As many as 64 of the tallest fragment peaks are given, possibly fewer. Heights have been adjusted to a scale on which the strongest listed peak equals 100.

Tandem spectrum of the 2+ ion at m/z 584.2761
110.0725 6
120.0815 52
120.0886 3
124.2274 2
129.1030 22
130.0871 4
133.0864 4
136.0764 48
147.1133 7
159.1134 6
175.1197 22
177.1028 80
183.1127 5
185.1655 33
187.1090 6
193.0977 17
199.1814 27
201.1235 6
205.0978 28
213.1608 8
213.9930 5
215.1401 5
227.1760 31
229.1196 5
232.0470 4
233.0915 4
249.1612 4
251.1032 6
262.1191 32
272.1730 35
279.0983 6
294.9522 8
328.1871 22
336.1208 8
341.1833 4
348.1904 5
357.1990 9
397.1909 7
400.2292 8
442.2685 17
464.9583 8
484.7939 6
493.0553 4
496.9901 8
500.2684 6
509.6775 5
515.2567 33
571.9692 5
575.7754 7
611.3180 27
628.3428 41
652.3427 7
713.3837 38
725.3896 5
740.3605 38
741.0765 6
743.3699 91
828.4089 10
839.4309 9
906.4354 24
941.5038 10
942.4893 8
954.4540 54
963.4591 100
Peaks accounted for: 175.1197 is y1+ +R | 272.1730 is y2+ +P | 400.2292 is y3+ +Q | 515.2567 is y4+ +N[Deamidated] | 628.3428 is y5+ +L | 743.3699 is y6+ +D | 906.4354 is y7+ +Y | 963.4591 is y8+ +G | 205.0978 is b2+ +GF | 262.1191 is b3+ +G | 611.3180 is y5-NH3+ | 177.1028 is a2+ | 201.1235 is int DL-CO | 229.1196 is int DL | 251.1032 is int YD-CO | 279.0983 is int YD | 336.1208 is int GYD | 120.0815 is F immonium | 136.0764 is Y immonium
Leading candidate: GFGYDLN[Deamidated]QPR
Certainty: 0.80
Lower-ranked matches: GFGYDLNQ[Deamidated]PR - 0.15
Too few site-determining ions to place the modification firmly.
Protein: Lactosylceramide alpha-2,3-sialyltransferase (ST3GAL5, Q9UNP4) | Protein positions: 360-369

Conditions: Organism of origin: Homo sapiens. Precursor fragmentation: HCD.